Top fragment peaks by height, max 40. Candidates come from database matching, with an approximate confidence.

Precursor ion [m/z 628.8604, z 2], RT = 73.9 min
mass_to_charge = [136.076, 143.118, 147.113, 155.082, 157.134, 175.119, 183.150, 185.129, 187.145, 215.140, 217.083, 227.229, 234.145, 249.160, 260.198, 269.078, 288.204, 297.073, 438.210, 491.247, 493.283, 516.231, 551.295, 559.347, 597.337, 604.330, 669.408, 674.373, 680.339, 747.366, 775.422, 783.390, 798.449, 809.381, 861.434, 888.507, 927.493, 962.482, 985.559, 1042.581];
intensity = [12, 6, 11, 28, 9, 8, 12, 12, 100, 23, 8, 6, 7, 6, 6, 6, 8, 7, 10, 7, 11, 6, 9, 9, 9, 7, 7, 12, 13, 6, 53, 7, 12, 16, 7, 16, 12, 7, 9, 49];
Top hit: TIGPITDADIIK (firm)
Molecular formula: C56H97N13O19 | Precursor mass error: +3.1 ppm | Share of listed intensity explained: 59% | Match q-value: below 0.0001 | Source protein: tRNA-dihydrouridine(47) synthase [NAD(P)(+)] (dus3l, A0A8M1PD87) | Location: 291-302 | Organism: Danio rerio
Explained peaks:
  187.145 a2
  775.422 y7
  1042.581 y10
  155.082 int. GP
  215.140 b2
  888.507 y8
  674.373 y6
  147.113 y1
  493.283 y9^2+
  559.347 y5
  985.559 y9
  217.083 int. TD
  260.198 y2

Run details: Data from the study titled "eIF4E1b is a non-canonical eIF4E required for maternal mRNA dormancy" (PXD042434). The material is from Danio rerio. The protein sample was treated with trypsin for digestion. Precursor fragmentation: HCD.